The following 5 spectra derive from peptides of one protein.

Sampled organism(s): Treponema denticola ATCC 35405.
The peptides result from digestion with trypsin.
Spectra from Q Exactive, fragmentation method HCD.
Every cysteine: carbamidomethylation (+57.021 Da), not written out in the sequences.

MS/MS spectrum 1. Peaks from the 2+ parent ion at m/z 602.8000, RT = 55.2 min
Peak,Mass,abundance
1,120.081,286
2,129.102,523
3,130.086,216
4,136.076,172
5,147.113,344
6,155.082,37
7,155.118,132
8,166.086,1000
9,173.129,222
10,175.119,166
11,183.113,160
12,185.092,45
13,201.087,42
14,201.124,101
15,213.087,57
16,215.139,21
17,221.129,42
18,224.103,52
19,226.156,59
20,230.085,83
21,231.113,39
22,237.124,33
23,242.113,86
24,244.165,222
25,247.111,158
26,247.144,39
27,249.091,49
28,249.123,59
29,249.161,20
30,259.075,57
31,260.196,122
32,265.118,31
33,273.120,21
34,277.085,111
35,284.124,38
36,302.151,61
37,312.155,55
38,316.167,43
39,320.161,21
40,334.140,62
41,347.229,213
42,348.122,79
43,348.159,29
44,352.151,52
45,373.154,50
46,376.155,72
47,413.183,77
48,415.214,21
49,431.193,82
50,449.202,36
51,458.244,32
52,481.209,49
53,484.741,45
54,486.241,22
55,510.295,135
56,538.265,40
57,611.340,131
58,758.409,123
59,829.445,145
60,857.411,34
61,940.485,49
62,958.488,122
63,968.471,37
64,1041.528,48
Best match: VM[+15.9949]EAFTYSLK
Match confidence: 99%
Marked peaks:
mz,ion
120.081,F immonium
129.102,y1-H2O
130.086,y1-NH3
136.076,Y immonium
147.113,y1
183.113,b2-CH4SO
247.111,b2
260.196,y2
302.151,int AFT-H2O
312.155,b3-CH4SO
320.161,int AFT
334.140,int TYS-H2O
347.229,y3
348.122,int M[+15.9949]EA
348.159,a3
352.151,int TYS
376.155,b3
449.202,int EAFT
510.295,y4
611.340,y5
758.409,y6
829.445,y7
940.485,y8-H2O
958.488,y8
1041.528,y9-CH4SO

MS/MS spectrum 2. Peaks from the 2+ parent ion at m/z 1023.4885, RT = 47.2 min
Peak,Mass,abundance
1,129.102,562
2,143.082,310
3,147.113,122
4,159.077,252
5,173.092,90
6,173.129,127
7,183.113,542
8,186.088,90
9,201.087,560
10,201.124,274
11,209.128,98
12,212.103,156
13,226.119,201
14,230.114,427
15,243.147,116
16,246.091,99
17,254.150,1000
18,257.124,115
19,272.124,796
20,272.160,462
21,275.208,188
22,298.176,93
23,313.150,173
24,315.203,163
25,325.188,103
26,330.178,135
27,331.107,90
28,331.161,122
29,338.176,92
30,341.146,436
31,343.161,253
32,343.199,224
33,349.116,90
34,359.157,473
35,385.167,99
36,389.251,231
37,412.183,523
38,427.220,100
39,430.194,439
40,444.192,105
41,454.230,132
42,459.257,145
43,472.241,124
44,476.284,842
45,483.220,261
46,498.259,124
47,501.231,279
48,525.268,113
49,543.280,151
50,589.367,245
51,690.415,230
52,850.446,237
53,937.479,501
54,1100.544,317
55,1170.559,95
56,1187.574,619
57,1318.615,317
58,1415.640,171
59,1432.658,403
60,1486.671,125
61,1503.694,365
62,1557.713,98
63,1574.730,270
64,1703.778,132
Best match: ISAAEAANMSYSCTISNKK
Match confidence: 99%
Marked peaks:
mz,ion
129.102,y1-H2O
143.082,int AA
147.113,y1
159.077,int SA
173.092,int AE-CO
173.129,a2
183.113,b2-H2O
186.088,int AN
201.087,int AE
201.124,b2
212.103,int SAA-H2O
230.114,int SAA
243.147,int NK
246.091,int NM
254.150,b3-H2O
257.124,int AAN
272.124,int AAE
272.160,b3
275.208,y2
315.203,a4
325.188,b4-H2O
330.178,int SNK
331.107,int SCT-H2O
343.161,int AAEA
343.199,b4
349.116,int SCT
359.157,int SAAE
389.251,y3
454.230,b5-H2O
459.257,y4-NH3
472.241,b5
476.284,y4
525.268,b6-H2O
543.280,b6
589.367,y5
690.415,y6
850.446,y7
937.479,y8
1100.544,y9
1187.574,y10
1318.615,y11
1415.640,y12-NH3
1432.658,y12
1486.671,y13-NH3
1503.694,y13
1557.713,y14-NH3
1574.730,y14
1703.778,y15

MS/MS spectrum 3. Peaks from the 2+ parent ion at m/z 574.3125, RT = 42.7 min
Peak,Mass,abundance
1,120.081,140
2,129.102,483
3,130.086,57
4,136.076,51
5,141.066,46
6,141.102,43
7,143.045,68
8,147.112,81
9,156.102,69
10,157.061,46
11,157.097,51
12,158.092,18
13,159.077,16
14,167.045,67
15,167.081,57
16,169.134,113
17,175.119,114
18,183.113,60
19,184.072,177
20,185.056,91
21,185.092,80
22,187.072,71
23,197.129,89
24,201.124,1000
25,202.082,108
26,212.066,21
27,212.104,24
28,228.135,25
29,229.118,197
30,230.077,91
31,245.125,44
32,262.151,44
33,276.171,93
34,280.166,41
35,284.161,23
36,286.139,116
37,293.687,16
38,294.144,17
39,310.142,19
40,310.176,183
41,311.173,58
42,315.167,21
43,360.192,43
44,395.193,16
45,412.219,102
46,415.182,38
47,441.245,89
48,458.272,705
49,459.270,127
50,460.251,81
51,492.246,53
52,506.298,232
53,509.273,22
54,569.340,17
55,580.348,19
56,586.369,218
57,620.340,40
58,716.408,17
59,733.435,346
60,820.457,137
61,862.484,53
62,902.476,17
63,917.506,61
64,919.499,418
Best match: DIGEFKPVSR
Match confidence: 99%
Marked peaks:
mz,ion
120.081,F immonium
158.092,y1-NH3
159.077,int GE-CO
169.134,int PV-CO
175.119,y1
187.072,int GE
197.129,int PV
201.124,a2
229.118,b2
245.125,y2-NH3
262.151,y2
276.171,int FK
284.161,int PVS
286.139,b3
293.687,y5++
415.182,b4
441.245,y4-NH3
458.272,y4
460.251,y8++
569.340,y5-NH3
586.369,y5
716.408,y6-NH3
733.435,y6
862.484,y7
902.476,y8-NH3
919.499,y8
Likely also present: NDPSLNPVYK, 2+, precursor 573.79. Ions: y1 147.112, b2 230.077, y2 310.176, y4 506.298, y5 620.340, y7 820.457, y8 917.506

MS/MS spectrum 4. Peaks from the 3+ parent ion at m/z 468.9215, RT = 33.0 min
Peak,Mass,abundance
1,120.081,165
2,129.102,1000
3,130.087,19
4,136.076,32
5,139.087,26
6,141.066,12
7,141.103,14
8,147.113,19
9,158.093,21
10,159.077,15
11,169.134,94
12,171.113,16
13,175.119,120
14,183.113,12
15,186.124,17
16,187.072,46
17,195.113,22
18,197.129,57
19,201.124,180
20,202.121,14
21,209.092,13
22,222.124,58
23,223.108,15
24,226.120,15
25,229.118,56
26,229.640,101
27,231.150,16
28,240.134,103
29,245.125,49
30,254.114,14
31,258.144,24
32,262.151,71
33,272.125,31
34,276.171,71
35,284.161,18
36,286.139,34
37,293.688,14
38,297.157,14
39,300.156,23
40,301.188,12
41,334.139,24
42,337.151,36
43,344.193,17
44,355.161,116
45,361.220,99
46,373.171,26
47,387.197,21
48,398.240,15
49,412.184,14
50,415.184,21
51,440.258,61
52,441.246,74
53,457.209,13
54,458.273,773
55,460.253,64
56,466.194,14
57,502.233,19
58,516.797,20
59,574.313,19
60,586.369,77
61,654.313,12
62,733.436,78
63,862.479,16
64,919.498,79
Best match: EKDIGEFKPVSR
Match confidence: 99%
Marked peaks:
mz,ion
120.081,F immonium
158.093,y1-NH3
159.077,int GE-CO
169.134,int PV-CO
171.113,int IG
175.119,y1
187.072,int GE
197.129,int PV
201.124,int DI-CO
229.118,int DI
229.640,y4++
240.134,b2-H2O
245.125,y2-NH3
258.144,b2
262.151,y2
276.171,int FK
284.161,int PVS
286.139,int DIG
293.688,y5++
300.156,int IGE
334.139,int GEF
344.193,y3-NH3
355.161,b3-H2O
361.220,y3
373.171,b3
415.184,int DIGE
440.258,y4-H2O
441.246,y4-NH3
458.273,y4
460.253,y8++
516.797,y9++
574.313,y10++
586.369,y5
654.313,b6-H2O
733.436,y6
862.479,y7
919.498,y8

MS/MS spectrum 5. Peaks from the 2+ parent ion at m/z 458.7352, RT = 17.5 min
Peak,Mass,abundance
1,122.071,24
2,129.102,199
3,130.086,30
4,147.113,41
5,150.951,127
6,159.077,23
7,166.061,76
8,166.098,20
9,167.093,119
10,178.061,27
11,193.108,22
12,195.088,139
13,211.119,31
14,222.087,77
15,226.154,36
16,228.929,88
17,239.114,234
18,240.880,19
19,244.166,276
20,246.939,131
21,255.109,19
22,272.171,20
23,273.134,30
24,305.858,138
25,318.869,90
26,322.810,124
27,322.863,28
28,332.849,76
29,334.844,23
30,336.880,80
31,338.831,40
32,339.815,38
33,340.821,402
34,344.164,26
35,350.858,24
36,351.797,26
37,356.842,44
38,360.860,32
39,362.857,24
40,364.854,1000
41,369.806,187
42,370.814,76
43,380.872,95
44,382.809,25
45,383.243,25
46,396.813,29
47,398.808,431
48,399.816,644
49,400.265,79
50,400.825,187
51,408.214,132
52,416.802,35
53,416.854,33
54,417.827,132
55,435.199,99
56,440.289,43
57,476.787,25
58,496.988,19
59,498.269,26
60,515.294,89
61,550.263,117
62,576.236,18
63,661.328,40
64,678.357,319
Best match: THYDRPK
Match confidence: 99%
Marked peaks:
mz,ion
129.102,y1-H2O
130.086,y1-NH3
147.113,y1
211.119,a2
226.154,y2-H2O
239.114,b2
244.166,y2
383.243,y3-NH3
400.265,y3
408.214,y6++
498.269,y4-NH3
515.294,y4
661.328,y5-NH3
678.357,y5

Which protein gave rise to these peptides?
Protease complex-associated polypeptide (prcA, F7ITJ4).

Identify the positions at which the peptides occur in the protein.
EKDIGEFKPVSR (354-365), DIGEFKPVSR (356-365), THYDRPK (366-372), VMEAFTYSLK (419-428), ISAAEAANMSYSCTISNKK (436-454).

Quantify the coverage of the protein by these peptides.
48 of 639 residues; coverage 8%.